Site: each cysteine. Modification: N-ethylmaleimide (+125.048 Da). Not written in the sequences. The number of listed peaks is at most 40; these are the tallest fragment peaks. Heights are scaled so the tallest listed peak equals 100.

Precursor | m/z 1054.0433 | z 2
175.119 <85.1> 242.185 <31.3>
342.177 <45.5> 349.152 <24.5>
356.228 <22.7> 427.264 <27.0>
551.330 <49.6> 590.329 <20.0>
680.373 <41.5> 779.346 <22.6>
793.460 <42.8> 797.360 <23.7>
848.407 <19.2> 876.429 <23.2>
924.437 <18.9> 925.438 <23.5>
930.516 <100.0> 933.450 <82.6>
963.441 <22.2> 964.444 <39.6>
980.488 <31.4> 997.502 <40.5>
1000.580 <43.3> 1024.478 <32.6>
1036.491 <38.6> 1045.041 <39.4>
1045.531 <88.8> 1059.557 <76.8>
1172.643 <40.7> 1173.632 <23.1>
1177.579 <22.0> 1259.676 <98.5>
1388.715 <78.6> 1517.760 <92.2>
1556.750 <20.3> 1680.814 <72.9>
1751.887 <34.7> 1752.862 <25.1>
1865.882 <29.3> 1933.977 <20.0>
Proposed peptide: LKNAYEESLEHLETFKR
Match confidence: near certain
Modifications: none | Formula: C94H147N25O30 | Precursor error: -1.2 ppm | Explained intensity: 75% | Bonds covered: 14 of 16 | Order not shown by the fragments: T14-K16
Fragment assignments: 930.516 y7; 1259.676 y10; 1517.760 y12; 1045.531 prec-NH3²⁺; 175.119 y1; 933.450 y15²⁺; 1388.715 y11; 1059.557 y8; 1680.814 y13; 551.330 y4; 793.460 y6; 680.373 y5; 1172.643 y9; 997.502 y16²⁺; 1045.041 prec-H2O²⁺; 242.185 b2; 1865.882 y15; 427.264 b4; 349.152 internal NAY; 876.429 y14²⁺; 356.228 b3; 1177.579 b10; 1556.750 b13; 590.329 b5; 848.407 b7; 924.437 y15-H2O²⁺

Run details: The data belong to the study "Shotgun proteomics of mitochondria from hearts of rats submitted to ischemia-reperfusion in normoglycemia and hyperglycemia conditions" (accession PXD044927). The sample was sourced from Rattus norvegicus. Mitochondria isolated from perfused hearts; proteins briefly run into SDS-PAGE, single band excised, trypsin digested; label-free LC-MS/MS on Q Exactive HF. Conditions of this sample: material: cardiac mitochondria; treatment: ex vivo ischemia-reperfusion; medium: hyperglycemic Krebs-Henseleit buffer. Digestion was done with trypsin. MS/MS acquired on Q Exactive HF.